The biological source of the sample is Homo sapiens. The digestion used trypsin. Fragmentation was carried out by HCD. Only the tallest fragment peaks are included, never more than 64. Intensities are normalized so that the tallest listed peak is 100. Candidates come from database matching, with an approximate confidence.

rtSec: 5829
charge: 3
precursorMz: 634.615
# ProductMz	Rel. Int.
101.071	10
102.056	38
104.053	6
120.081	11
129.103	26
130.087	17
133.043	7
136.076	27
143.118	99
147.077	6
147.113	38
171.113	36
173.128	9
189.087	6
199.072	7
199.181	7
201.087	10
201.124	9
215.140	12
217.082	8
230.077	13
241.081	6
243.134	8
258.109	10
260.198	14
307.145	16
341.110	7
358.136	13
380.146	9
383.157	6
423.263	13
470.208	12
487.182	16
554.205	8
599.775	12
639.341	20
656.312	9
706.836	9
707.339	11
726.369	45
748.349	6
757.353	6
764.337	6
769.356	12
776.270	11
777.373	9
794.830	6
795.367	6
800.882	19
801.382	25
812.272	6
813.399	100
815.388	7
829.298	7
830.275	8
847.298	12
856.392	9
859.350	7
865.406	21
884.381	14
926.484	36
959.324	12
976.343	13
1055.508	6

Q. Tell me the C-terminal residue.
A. It is lysine (K).

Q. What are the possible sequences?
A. DNQESSDAELSSSEYIK, high, 99%

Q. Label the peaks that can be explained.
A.
| m/z | ion |
|---|---|
| 813.40 | y7 |
| 726.37 | y6 |
| 147.11 | y1 |
| 102.06 | E immonium |
| 926.48 | y8 |
| 136.08 | Y immonium |
| 129.10 | y1-H2O |
| 639.34 | y5 |
| 130.09 | y1-NH3 |
| 487.18 | b4 |
| 260.20 | y2 |
| 976.34 | b9 |
| 230.08 | b2 |
| 423.26 | y3 |
| 358.14 | b3 |
| 215.14 | internal EL-CO |
| 959.32 | b9-NH3 |
| 847.30 | b8 |
| 776.27 | b7 |
| 201.09 | internal AE |
| 258.11 | internal QE |
| 101.07 | Q immonium |
| 201.12 | internal LS |
| 380.15 | internal SEY |
| 173.13 | internal LS-CO |
| 830.28 | b8-NH3 |
| 217.08 | internal ES |
| 243.13 | internal EL |
| 829.30 | b8-H2O |
| 199.07 | internal ES-H2O |
| 341.11 | b3-NH3 |
| 764.34 | y14-NH3²⁺ |
| 189.09 | internal ES-CO |

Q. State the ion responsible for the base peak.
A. The ion at m/z 813.399 is y7, corresponding to the last 7 residues (SSSEYIK), charge 1+.

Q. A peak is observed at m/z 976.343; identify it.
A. What appears at m/z 976.343 is b9, namely the first 9 residues (DNQESSDAE), charge 1+.

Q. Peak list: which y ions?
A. y1, y2, y3, y5, y6, y7 and y8.